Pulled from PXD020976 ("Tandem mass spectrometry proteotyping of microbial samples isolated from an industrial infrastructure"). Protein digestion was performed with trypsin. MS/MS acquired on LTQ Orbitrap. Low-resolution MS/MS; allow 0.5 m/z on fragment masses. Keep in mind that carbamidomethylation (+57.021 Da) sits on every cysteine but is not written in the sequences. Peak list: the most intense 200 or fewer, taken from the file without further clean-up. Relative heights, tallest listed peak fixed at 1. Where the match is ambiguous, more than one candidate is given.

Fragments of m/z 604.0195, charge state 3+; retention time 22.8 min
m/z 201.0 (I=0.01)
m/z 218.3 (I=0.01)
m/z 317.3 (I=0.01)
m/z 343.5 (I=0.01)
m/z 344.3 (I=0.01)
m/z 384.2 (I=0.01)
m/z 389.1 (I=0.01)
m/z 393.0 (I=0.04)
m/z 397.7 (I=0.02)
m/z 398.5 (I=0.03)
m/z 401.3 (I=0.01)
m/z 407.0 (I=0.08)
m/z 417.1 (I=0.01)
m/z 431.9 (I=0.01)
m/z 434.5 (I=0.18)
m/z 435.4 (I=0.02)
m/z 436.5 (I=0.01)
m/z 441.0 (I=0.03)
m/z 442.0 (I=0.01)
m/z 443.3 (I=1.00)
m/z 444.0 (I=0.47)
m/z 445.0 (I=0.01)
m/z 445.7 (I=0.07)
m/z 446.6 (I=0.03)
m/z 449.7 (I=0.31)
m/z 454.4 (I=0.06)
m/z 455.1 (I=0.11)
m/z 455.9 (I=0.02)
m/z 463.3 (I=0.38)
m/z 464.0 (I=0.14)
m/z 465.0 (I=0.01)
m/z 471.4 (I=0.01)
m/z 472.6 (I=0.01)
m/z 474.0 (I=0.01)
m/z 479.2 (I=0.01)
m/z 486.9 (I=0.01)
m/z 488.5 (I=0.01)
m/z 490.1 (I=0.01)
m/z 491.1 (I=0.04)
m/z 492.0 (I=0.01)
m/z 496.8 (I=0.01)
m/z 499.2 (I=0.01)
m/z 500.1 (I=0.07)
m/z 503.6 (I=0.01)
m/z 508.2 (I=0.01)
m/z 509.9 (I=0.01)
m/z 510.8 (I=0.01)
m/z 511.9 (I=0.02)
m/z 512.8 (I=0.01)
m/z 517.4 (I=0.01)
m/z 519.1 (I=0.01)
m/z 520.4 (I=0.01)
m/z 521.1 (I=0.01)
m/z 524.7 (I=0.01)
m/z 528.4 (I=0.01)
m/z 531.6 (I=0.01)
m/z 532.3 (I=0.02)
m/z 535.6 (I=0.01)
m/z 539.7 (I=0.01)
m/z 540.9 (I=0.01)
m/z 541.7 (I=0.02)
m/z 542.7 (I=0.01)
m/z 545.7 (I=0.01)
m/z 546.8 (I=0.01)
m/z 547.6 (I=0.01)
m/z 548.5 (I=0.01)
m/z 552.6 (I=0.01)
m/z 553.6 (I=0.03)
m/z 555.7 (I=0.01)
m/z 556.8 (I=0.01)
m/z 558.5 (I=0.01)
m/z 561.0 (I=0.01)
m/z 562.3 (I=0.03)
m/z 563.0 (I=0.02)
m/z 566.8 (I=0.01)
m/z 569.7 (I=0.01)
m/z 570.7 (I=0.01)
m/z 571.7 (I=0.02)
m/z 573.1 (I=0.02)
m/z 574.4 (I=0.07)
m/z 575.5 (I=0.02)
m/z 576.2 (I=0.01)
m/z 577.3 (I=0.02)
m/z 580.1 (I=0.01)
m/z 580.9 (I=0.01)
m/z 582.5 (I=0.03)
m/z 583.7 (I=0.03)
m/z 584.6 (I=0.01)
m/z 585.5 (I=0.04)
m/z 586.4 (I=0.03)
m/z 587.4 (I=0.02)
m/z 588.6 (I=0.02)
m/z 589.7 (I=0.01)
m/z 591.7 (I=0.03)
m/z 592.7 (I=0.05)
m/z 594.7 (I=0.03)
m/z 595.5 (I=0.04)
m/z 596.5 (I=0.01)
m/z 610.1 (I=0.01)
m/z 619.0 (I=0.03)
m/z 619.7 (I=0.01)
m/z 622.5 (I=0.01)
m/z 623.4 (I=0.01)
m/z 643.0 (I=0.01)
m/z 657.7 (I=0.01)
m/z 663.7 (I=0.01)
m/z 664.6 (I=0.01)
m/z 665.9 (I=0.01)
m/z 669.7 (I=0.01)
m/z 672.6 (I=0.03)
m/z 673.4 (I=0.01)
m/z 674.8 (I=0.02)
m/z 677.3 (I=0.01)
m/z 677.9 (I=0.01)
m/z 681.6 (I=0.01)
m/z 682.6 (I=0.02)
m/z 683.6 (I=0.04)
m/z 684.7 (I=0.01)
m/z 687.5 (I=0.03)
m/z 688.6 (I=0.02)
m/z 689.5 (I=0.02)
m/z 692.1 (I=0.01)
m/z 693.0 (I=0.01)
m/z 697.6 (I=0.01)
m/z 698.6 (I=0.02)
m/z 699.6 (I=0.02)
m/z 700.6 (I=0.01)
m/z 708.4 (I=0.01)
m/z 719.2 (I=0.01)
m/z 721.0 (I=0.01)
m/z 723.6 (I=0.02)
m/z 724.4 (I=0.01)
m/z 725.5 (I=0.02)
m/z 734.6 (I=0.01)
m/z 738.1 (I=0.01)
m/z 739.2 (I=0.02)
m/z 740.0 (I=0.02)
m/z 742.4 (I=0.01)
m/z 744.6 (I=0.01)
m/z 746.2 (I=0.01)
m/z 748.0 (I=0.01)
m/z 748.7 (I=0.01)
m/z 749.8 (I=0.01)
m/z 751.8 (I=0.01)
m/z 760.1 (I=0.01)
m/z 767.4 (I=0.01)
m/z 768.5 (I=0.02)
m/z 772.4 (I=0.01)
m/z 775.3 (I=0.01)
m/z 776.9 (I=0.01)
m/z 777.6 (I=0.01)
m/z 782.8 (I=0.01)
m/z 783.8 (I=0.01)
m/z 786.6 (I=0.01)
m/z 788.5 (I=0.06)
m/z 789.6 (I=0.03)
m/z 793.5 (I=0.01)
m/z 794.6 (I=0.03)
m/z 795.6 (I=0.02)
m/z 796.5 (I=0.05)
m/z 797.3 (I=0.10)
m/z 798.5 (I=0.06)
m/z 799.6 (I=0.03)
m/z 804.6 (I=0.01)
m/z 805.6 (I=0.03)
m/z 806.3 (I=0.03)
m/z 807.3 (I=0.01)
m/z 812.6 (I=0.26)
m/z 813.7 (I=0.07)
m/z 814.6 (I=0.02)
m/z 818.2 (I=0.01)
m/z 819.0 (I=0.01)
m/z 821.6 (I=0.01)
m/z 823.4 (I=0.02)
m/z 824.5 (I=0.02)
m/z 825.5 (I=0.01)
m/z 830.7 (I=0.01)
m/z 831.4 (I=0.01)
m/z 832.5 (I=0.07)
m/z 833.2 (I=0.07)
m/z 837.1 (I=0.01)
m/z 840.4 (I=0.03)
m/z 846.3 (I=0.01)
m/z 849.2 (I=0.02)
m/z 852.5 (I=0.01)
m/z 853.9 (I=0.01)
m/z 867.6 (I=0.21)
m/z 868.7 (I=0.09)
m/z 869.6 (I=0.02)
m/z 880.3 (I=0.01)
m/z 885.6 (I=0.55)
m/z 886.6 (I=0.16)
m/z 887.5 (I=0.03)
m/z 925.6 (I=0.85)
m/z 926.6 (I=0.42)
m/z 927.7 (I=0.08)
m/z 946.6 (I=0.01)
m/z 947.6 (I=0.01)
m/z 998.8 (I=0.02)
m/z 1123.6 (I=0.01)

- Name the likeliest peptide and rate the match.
  ISNIRDLLPTLEQVAK
Confidence: 99%
Runners-up: none in contention

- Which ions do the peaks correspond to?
  434.5: y8-H2O^2+, 443.3: y8^2+, 463.3: b8^2+, 574.4: y5, 575.5: y5 iso1, 619.0: b11^2+, 687.5: y6, 688.6: y6 iso1, 699.6: b6, 700.6: b6 iso1, 788.5: y7, 789.6: y7 iso1, 794.6: b7-H2O, 797.3: b14^2+, 805.6: y14^2+, 812.6: b7, 813.7: b7 iso1, 867.6: y8-H2O, 868.7: y8-H2O iso1, 885.6: y8, 886.6: y8 iso1, 925.6: b8, 926.6: b8 iso1

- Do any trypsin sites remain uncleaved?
  The chain stayed uncut after R5, which makes 1.

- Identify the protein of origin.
  Chaperonin GroEL (groL, A0AA86JIT6, Limnobacter thiooxidans), residues 227 to 242.